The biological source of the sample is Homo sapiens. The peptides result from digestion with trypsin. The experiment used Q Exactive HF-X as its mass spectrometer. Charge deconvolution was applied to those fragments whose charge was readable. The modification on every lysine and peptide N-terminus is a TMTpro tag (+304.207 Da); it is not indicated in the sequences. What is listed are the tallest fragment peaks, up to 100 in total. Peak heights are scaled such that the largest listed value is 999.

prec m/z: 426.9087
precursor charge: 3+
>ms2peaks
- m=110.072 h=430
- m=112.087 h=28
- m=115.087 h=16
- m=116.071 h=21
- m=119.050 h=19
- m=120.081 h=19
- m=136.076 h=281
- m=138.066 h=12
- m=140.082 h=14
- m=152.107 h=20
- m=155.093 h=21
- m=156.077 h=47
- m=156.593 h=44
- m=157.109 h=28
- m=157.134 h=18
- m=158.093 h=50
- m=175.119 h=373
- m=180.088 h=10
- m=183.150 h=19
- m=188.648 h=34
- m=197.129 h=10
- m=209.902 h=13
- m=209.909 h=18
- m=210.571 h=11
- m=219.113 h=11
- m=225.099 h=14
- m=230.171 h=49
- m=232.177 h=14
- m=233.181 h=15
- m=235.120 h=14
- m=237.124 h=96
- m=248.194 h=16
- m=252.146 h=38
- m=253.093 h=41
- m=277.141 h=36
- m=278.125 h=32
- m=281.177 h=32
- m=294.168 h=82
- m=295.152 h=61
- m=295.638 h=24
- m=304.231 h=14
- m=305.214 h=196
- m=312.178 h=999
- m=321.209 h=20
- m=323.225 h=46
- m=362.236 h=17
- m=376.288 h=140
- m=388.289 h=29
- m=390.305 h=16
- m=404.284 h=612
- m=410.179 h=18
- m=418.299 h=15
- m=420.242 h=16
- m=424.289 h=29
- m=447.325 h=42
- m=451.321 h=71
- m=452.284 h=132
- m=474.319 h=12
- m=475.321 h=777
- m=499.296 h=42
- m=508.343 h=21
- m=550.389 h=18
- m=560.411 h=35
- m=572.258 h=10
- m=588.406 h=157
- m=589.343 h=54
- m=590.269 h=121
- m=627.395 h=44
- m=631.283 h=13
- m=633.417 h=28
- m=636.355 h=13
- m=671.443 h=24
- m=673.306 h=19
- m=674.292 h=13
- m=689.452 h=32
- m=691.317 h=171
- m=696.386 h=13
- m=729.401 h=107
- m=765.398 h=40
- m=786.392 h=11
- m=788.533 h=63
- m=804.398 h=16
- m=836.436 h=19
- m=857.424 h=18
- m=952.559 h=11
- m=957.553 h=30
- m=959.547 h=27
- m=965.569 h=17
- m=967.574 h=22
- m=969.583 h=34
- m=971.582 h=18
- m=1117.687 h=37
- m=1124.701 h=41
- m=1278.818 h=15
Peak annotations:
m/z 175.119: y_1 +R
m/z 312.178: y_2 +H
m/z 156.593: y_2^2+
m/z 590.269: y_4 +YD
m/z 295.638: y_4^2+
m/z 691.317: y_5 +T
m/z 804.398: y_6 +L
m/z 404.284: b_1 +V
m/z 475.321: b_2 +A
m/z 588.406: b_3 +L
m/z 689.452: b_4 +T
m/z 157.109: y_1-18
m/z 158.093: y_1-17
m/z 294.168: y_2-18
m/z 295.152: y_2-17
m/z 410.179: y_3-17
m/z 572.258: y_4-18
m/z 673.306: y_5-18
m/z 674.292: y_5-17
m/z 786.392: y_6-18
m/z 857.424: y_7-18
m/z 671.443: b_4-18
m/z 376.288: a_1
m/z 447.325: a_2
m/z 560.411: a_3
m/z 225.099: int DH-28
m/z 253.093: int DH
m/z 110.072: immonium H
m/z 112.087: immonium R-17
m/z 136.076: immonium Y
m/z 305.214: whole tag
Proposed peptides: {"VALTYDHR": 0.99}
Modified residues: only the fixed ones; Explained intensity: 73%; Protein: Dihydrolipoyllysine-residue succinyltransferase component of 2-oxoglutarate dehydrogenase complex, mitochondrial (DLST, P36957); Species: Homo sapiens; Peptide ends: one end was not made by the enzyme; Residues whose order the peaks leave open: Y5-D6